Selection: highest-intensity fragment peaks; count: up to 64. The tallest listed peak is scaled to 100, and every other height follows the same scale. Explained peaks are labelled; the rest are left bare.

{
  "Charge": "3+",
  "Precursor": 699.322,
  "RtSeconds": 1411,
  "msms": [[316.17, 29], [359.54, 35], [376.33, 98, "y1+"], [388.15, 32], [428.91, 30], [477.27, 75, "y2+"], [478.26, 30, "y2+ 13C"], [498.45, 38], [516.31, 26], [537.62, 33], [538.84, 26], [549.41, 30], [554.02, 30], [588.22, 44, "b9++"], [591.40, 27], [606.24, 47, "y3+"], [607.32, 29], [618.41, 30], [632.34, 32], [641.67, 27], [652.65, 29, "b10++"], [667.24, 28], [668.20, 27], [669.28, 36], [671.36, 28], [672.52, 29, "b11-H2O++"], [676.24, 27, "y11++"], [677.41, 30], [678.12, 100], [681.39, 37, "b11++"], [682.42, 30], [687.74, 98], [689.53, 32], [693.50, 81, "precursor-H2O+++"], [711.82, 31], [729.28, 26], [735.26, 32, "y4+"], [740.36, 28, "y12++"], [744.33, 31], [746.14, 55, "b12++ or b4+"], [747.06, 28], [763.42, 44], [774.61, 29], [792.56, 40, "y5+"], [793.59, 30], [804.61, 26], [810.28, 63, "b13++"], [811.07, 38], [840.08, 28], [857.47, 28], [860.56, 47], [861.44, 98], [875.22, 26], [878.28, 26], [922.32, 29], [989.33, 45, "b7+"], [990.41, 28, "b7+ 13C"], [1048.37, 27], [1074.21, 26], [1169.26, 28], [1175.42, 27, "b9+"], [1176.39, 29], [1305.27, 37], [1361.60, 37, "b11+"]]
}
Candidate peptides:
#1 (+229.16)-EEEEGGEGEEGEETK(+229.16), 99%
Molecular formula: C79[13C]8H136N18[15N]2O39 | Monoisotopic mass: 2094.9483 Da | Matched intensity: 35% | Backbone bonds with an ion: 9 of 14 | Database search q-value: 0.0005 | Source protein: Neurofilament light polypeptide (NEFL, P07196) | Position in protein: 507-521 | Order taken from the database: E1-E3, G5-E7, G8-E9

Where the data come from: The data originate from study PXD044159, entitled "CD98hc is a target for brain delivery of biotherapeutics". The biological material was derived from Homo sapiens. Digestion protease: trypsin. The fragmentation method was CID, and the measurements were made on Orbitrap Fusion. Fragment masses are of low resolution, good to about 0.5 m/z.